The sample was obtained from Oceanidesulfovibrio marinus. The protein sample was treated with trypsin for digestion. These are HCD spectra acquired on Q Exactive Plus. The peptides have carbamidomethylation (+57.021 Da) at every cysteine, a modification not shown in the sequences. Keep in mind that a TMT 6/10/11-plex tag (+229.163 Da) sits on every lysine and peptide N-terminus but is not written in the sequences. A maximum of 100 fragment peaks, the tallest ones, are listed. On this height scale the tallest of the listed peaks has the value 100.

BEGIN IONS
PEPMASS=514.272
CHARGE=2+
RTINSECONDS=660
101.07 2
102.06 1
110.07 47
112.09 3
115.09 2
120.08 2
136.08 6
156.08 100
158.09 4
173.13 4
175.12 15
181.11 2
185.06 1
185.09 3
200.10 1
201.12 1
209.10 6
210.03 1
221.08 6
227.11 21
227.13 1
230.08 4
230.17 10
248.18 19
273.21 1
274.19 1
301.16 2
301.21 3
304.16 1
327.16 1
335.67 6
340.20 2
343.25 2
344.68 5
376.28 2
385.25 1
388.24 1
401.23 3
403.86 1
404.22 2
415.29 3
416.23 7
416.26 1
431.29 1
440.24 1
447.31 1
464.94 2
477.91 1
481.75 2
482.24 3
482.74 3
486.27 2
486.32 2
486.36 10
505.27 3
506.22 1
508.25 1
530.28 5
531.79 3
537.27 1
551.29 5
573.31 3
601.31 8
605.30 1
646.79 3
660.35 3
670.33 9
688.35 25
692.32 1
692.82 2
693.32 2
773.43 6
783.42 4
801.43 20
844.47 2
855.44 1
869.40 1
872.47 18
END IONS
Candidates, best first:
- ADNASLAH (99%)
Modifications: only the fixed ones
Molecular formula: C40[13C]4H71N12[15N]O15
Calculated mass: 1026.5297 Da
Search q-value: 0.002
Peak identities:
110.07: imm. H
156.08: y1
173.13: internal-SL-CO
201.12: internal-SL
209.10: y2-H2O
227.11: y2
230.08: internal-DN
230.17: tag ion
273.21: a1
301.21: b1
340.20: y3
388.24: a2
416.23: b2
505.27: precursor-H2O^2
530.28: b3
573.31: a4
601.31: b4
660.35: a5
670.33: b5-H2O
688.35: b5
773.43: a6
783.42: b6-H2O
801.43: b6
844.47: a7
855.44: b7-NH3
872.47: b7